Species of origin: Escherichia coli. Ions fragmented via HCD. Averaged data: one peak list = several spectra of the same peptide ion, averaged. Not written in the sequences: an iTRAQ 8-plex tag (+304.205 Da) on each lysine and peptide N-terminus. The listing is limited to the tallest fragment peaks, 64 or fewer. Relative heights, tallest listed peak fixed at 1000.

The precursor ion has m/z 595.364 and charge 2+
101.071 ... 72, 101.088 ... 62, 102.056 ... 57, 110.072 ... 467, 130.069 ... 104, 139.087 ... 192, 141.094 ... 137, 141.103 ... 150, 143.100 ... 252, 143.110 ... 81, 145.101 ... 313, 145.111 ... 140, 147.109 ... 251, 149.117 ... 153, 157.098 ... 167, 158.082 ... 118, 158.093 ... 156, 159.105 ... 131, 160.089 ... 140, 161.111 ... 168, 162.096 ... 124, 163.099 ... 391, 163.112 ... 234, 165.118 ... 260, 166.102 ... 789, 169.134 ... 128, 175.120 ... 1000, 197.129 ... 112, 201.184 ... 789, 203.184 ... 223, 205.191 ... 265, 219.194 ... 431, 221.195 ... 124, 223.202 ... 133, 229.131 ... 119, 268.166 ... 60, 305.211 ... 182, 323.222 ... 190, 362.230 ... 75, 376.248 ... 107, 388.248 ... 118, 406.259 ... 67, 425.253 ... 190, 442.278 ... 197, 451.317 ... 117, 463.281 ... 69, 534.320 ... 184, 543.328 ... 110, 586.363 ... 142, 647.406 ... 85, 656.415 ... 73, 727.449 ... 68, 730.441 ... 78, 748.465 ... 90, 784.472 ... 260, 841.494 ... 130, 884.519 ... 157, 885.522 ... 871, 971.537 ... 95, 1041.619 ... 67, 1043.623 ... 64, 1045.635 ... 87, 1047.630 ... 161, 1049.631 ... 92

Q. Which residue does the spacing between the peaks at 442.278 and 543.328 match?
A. They sit 101.050 apart, and that matches threonine (T) (residue mass 101.048).

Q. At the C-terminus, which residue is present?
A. R (arginine).

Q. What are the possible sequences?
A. TGAITPVAR
ID confidence: high
Next best: none

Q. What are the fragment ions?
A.
175.120,y1
442.278,y4
543.328,y5
656.415,y6
727.449,y7
784.472,y8
406.259,b1
463.281,b2
534.320,b3
647.406,b4
158.093,y1-NH3
229.131,y2-NH3
425.253,y4-NH3
730.441,b5-H2O
586.363,parent-H2O^2
268.166,internal PVA
305.211,whole tag

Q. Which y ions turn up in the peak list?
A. y1, y4, y5, y6, y7 and y8.